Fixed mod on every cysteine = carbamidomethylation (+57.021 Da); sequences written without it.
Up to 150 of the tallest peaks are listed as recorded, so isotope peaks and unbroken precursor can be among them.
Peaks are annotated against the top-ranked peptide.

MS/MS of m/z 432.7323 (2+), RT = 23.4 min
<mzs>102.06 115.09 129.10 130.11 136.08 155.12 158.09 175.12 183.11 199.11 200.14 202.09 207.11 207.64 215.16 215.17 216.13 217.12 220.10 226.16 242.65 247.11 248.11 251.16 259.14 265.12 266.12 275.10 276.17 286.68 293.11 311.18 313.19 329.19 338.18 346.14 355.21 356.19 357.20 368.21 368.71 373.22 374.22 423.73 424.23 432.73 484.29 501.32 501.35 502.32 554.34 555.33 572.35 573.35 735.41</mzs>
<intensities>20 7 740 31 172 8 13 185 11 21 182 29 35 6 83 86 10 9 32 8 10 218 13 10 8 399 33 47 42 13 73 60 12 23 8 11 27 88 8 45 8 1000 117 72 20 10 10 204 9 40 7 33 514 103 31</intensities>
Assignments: Imm-E 102.06; y1-NH3 158.09; y1 175.12; a2 207.11; y4-NH3^2 242.65; y4^2 251.16; y2-NH3 259.14; y2 276.17; b3-H2O 346.14; y3-H2O 355.21; y3-NH3 356.19; y3-NH3+i 357.20; y3 373.22; y3+i 374.22; precursor-H2O^2 423.73; precursor-H2O^2+i 424.23; precursor^2 432.73; y4-NH3 484.29; y4 501.32; y4+i 502.32
Potential peptides:
1. SFEKPTR [75%]
2. another sequence or form [25%]

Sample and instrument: Experimental condition: material: SDS-PAGE gel band of immunoprecipitate; treatment: immunoprecipitation with monoclonal antibody; extract: antibody pull-down, in-gel digest. Cleaved with trypsin. The experiment used HCD for fragmentation.